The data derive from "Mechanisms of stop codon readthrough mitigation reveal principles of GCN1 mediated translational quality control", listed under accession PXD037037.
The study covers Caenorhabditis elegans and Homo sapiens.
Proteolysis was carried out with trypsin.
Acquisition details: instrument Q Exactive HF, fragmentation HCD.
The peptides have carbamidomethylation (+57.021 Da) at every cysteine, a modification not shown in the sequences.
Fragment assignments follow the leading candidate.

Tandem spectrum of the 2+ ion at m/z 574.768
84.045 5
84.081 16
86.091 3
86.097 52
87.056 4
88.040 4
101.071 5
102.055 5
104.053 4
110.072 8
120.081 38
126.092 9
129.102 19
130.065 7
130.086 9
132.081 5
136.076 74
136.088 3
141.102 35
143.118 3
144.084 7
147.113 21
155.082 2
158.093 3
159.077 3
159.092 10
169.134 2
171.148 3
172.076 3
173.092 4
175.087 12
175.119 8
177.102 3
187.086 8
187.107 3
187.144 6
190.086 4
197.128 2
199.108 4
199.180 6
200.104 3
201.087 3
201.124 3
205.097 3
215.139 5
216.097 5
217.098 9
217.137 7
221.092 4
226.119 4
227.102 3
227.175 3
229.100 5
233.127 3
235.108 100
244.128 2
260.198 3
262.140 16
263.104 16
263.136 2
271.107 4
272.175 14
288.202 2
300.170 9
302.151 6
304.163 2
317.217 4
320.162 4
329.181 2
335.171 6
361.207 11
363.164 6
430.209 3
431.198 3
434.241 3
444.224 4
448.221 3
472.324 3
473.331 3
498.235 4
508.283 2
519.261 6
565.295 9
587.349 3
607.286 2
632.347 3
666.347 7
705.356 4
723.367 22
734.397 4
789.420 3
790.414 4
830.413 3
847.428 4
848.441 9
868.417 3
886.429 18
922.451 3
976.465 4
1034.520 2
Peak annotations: 84.081 immonium K-17 | 88.040 a1 | 120.081 immonium F | 129.102 y1-18 | 130.086 y1-17 | 136.076 immonium Y | 147.113 y1 | 159.077 int(GT) | 177.102 int(GF-28) | 205.097 int(GF) | 216.097 int(GTG) | 221.092 int(YG) | 235.108 a2 | 244.128 y2-18 | 262.140 y2 | 263.104 b2 | 304.163 int(GFV) | 361.207 y3 | 363.164 int(GTGF) | 508.283 y4 | 565.295 y5 | 666.347 y6 | 705.356 y7-18 | 723.367 y7 | 868.417 y8-18 | 886.429 y8
Rank 1: DFYGTGFVDK
Estimated probability: 99%
Modified residues: none
Theoretical neutral mass: 1147.5186 Da
Bonds covered: 8 of 9